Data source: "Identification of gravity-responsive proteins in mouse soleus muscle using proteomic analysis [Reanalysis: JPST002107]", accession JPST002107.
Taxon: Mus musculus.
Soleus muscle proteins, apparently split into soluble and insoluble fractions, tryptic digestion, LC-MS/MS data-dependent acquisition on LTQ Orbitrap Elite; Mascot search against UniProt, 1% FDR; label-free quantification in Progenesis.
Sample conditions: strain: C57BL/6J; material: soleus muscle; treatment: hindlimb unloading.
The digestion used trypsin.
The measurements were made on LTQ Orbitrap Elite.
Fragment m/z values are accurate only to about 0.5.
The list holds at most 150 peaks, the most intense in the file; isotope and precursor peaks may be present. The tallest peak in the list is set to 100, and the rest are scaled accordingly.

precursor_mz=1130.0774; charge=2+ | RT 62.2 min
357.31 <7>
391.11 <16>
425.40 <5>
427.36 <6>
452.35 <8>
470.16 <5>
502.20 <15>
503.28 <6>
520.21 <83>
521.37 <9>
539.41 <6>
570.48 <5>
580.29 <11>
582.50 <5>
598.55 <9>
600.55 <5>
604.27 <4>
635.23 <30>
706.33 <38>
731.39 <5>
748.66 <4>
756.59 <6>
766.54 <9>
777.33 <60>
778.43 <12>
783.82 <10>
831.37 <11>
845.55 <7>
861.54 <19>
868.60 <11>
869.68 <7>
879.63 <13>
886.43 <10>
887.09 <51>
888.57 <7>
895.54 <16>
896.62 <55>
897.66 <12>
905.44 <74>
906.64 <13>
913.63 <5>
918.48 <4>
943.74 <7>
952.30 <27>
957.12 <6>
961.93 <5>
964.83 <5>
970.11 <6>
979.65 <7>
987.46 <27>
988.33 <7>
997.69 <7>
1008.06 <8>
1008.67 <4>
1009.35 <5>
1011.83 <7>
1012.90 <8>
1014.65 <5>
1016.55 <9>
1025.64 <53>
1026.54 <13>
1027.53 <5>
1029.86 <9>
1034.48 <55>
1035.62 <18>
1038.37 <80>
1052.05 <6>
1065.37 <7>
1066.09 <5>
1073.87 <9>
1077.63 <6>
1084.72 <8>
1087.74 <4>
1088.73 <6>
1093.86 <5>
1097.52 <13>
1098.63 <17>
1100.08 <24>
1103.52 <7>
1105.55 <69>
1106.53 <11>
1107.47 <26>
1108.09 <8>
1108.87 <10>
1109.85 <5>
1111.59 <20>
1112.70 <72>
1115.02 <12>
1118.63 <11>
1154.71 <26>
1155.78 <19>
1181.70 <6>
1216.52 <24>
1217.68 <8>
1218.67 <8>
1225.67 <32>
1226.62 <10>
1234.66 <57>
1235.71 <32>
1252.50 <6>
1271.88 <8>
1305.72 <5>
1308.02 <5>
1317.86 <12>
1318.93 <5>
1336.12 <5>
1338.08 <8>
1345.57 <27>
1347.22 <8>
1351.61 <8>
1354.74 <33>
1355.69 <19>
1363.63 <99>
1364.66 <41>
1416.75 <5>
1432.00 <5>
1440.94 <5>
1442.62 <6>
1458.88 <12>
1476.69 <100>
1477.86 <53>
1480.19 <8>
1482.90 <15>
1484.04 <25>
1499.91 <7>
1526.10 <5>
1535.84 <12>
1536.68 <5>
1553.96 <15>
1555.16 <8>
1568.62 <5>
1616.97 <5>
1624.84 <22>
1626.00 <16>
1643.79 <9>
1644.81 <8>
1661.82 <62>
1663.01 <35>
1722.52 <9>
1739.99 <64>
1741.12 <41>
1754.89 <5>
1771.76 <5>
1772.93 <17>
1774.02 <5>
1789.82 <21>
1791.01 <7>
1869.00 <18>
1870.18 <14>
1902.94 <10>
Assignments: 391.11 (y3 +SER), 520.21 (y4 +E), 635.23 (y5 +D), 706.33 (y6 +A), 777.33 (y7 +A), 905.44 (y8 +K), 1034.48 (y9 +E), 1105.55 (y10 +A), 1234.66 (y11 +E), 1363.63 (y12 +E), 1476.69 (y13 +L), 1661.82 (y14 +K(+57.02)), 831.37 (y14²⁺), 1789.82 (y15 +Q), 895.54 (y15²⁺), 1902.94 (y16 +L), 987.46 (y17²⁺ +A), 1038.37 (y18²⁺ +T), 357.31 (b4), 896.62 (b8), 1025.64 (b9 +E), 1154.71 (b10 +E), 1225.67 (b11 +A), 1354.74 (b12 +E), 1482.90 (b13 +K), 1553.96 (b14 +A), 1624.84 (b15 +A), 1739.99 (b16 +D), 1869.00 (b17 +E), 502.20 (y4-H2O), 1016.55 (y9-H2O), 1216.52 (y11-H2O), 1345.57 (y12-H2O), 1643.79 (y14-H2O), 452.35 (b5-H2O), 580.29 (b6-H2O), 766.54 (b7-NH3), 879.63 (b8-NH3), 1008.67 (b9-NH3), 1535.84 (b14-H2O), 868.60 (a8), 997.69 (a9), 521.37 (y4 13C), 778.43 (y7 13C), 897.66 (b8 13C), 906.64 (y8 13C), 1026.54 (b9 13C), 1035.62 (y9 13C), 1106.53 (y10 13C), 1155.78 (b10 13C), 1217.68 (y11-H2O 13C), 1226.62 (b11 13C), 1235.71 (y11 13C), 1355.69 (b12 13C), 1364.66 (y12 13C), 1477.86 (y13 13C), 1536.68 (b14-H2O 13C), 1555.16 (b14 13C), 1626.00 (b15 13C), 1663.01 (y14 13C), 1741.12 (b16 13C), 1791.01 (y15 13C), 1870.18 (b17 13C)
Candidate peptides:
1) LATALQK(+57.02)LEEAEKAADESER, probability 0.90
Modifications: carbamidomethylation on K7; Precursor mass error: +0.5 ppm; Bonds covered: 16 of 19; Order taken from the database: L1-A2, S18-R20